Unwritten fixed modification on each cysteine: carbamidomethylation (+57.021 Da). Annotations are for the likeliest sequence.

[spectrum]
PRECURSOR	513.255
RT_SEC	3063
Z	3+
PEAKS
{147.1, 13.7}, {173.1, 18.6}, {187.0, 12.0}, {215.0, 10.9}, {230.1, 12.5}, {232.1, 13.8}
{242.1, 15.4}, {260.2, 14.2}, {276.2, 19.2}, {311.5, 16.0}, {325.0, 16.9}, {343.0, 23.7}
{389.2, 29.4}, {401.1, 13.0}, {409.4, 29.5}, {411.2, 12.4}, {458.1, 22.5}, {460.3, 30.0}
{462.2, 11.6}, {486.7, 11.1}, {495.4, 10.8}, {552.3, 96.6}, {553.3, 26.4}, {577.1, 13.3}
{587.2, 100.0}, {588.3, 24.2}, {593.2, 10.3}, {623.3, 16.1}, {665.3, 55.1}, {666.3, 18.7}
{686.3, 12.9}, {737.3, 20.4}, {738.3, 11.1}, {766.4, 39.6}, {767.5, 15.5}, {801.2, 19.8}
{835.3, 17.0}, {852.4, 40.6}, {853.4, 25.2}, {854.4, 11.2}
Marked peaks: 147.1 [y1 +K], 260.2 [y2 +L], 460.3 [y4 +SL], 623.3 [y5 +Y], 737.3 [y6 +N], 852.4 [y7 +D], 587.2 [b5], 686.3 [b6 +V], 801.2 [b7 +D], 242.1 [y2-H2O], 835.3 [y7-NH3], 401.1 [b3 or b7++], 458.1 [b4 or b8++], 588.3 [b5 M+1], 738.3 [y6 M+1], 853.4 [y7 M+1]
Suggested sequence: REDGEVDNYSLLK, probability 99%
Modified residues: none; Calculated monoisotopic mass: 1536.7420 Da; Backbone bonds with an ion: 7 of 12; Source protein: DNA-directed RNA polymerase subunit beta (rpoB, E8RK56); Residues: 723-735; Protein's organism: Filifactor alocis; Measured neutral mass: 1536.743 Da; Order not fixed by the main ion series: R1-E5, S10-L11

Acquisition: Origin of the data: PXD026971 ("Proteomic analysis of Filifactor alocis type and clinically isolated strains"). Sampled organism(s): Filifactor alocis. Plate-grown cells (FAA, anaerobic, 3 days) suspended in PBS, digested with PreOmics iST kit; nano-LC C18 (EASY-Spray) 110 min gradient, Orbitrap Fusion DDA, HCD ion trap MS/MS; pooled reference sample for Progenesis label-free quantification. The sample: material: cells; medium: fastidious anaerobe agar; time: 3 days; extract: tryptic digest (PreOmics iST). The digestion used trypsin. How were the spectra acquired? On Orbitrap Fusion, using HCD. The fragment scans are low resolution (about ±0.5 m/z).